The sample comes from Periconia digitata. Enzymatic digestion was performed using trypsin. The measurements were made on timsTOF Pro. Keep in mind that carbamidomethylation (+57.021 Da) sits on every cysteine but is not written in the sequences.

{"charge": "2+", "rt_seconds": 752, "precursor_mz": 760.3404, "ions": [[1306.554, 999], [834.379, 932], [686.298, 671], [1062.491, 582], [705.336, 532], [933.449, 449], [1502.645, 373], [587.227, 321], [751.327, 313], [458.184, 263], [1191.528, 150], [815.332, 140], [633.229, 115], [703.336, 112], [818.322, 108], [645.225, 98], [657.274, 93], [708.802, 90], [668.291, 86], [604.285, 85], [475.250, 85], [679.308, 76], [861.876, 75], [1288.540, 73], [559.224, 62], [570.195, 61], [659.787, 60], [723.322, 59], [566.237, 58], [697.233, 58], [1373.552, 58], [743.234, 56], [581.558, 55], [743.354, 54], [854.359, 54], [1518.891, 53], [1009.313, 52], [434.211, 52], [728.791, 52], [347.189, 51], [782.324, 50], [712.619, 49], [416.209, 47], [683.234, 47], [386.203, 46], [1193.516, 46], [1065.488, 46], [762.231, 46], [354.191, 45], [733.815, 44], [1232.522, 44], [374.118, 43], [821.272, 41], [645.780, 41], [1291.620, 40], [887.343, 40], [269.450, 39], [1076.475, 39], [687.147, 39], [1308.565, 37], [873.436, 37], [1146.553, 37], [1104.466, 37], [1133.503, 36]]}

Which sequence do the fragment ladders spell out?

The precursor is at m/z 760.3404, its charge is 2+, and its neutral mass is 1518.666 Da.

Here is the y series, read from the C-terminus and starting from water plus a proton (19.018):
y 347.189: +328.171 = a gap (residues unknown)
y 475.250: +128.061 = Q
y 604.285: +129.035 = E
y 705.336: +101.051 = T
y 834.379: +129.043 = E
y 933.449: +99.070 = V
y 1062.491: +129.042 = E
y 1191.528: +129.037 = E
y 1306.554: +115.026 = D
Final y -> MH+: 213.12 = a gap that could be G + R, or N + V

For the b series, read from the N-terminus and start from a proton (1.007):
b 458.184: +457.177 = a gap (residues unknown)
b 587.227: +129.043 = E
b 686.298: +99.071 = V
b 815.332: +129.034 = E
b 1373.552: +558.220 = a gap (residues unknown)
How far from the last b ion to MH+ minus water? 128.11 = K

Across the two ladders, b 1373.552 to the complement of y 347.189: 200.06 = a gap that could be A + E

What the steps support is <gap 213.12>DEEVETEQ<gap 200.06>K; they leave the rest open.

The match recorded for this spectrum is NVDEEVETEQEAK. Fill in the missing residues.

NV accounts for the 213.12 gap (calc. 213.111).
EA accounts for the 200.06 gap (calc. 200.080).
The peptide's calculated mass is 1518.669 Da.

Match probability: 99%
Labelled peaks:
y3	347.189
internal DEE	374.118
b4	458.184
y4	475.250
b5-NH3	570.195
b5	587.227
y5	604.285
b6-H2O	668.291
b6	686.298
y6	705.336
precursor-H2O++	751.327
b7	815.332
y7	834.379
y8	933.449
y9	1062.491
y10	1191.528
y11-H2O	1288.540
y11	1306.554
b12	1373.552